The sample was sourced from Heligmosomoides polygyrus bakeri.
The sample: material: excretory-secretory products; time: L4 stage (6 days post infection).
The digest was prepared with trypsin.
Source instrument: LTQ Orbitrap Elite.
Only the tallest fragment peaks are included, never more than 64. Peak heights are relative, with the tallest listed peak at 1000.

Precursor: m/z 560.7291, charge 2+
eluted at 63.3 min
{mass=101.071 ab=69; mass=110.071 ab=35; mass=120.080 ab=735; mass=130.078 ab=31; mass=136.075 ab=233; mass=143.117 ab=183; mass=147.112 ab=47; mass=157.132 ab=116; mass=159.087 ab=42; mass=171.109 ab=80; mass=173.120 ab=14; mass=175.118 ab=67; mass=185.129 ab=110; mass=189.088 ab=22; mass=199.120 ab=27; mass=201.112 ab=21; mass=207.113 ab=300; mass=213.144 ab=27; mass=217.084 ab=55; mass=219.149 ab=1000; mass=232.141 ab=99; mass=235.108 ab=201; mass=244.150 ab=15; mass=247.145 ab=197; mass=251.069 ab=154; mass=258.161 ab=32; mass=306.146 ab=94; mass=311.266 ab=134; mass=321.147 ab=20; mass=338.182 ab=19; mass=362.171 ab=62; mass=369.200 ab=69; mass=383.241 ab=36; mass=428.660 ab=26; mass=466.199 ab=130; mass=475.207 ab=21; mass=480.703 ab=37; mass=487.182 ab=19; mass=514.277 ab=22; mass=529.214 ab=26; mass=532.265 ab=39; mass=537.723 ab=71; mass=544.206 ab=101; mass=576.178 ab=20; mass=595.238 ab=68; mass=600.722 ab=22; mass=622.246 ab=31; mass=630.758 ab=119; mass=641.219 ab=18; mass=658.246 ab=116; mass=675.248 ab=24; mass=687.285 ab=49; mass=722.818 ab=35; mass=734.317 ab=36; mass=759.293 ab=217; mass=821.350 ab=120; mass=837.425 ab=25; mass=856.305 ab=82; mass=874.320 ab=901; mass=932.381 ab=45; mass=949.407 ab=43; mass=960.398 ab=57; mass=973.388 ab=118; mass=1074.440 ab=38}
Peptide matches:
1) FVDTNGC[+45.9877]YR - high
Mods: methylthio (MMTS) blocking on C7 | Theoretical neutral mass: 1119.4478 Da | Explained intensity: 57% | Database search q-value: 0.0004 | Protein's organism: Heligmosomoides polygyrus | Precursor neutral mass: 1119.444 Da | Termini: one end was not made by the enzyme
Peak identities: {"Imm-F": 120.080, "Imm-Y": 136.075, "y1": 175.118, "internal DT-CO": 189.088, "internal DT": 217.084, "a2": 219.149, "b2": 247.145, "y2": 338.182, "b3": 362.171, "y7-H2O 2+": 428.660, "y3": 487.182, "y4": 544.206, "y5-NH3": 641.219, "y5": 658.246, "y6": 759.293, "y7-H2O": 856.305, "y7": 874.320, "y8": 973.388}